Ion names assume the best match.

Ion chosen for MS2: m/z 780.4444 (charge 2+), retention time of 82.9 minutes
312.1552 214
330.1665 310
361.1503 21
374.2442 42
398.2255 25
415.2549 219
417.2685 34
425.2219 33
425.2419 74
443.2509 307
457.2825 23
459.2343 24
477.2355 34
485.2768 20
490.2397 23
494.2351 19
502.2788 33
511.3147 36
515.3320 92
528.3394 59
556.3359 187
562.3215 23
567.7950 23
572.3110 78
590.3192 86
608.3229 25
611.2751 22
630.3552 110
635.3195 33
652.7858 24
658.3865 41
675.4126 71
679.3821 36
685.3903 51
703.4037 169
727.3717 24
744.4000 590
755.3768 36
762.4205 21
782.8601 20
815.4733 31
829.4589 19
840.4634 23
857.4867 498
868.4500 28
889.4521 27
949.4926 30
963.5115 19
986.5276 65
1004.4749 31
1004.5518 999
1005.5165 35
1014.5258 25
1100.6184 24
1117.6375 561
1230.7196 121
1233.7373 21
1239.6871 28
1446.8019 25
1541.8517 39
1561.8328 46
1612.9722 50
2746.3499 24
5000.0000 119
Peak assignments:
- 515.33: y4+
- 630.36: y5+
- 744.40: y6+
- 857.49: y7+
- 1004.55: y8+
- 1117.64: y9+
- 1230.72: y10+
- 1446.80: y12+
- 330.17: b3+
- 443.25: b4+
- 556.34: b5+
- 703.40: b6+
- 727.37: y6-NH3+
- 840.46: y7-NH3+
- 1100.62: y9-NH3+
- 312.16: b3-H2O+
- 425.24: b4-H2O+
- 685.39: b6-H2O+
- 1239.69: b11-H2O+
- 415.25: a4+
- 528.34: a5+
- 675.41: a6+
- 374.24: internal IIF
Candidate: LSEIIFLNDVIQR (prob. 0.99)
PTMs: none; Molecular formula: C71H118N18O21; Mass error: +1.5 ppm; Order not shown by the fragments: S2-E3, V10-R13

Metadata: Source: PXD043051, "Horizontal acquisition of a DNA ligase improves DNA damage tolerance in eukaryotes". Organism of origin: Adineta vaga. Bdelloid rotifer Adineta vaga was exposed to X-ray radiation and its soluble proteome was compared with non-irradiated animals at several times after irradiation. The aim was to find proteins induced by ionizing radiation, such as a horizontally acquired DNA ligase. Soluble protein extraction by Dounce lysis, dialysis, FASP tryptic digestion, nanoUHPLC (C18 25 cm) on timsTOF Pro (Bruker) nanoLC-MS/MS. The sample: material: whole animal soluble protein extract. Digestion of the proteins employed trypsin. The spectra were recorded on timsTOF Pro.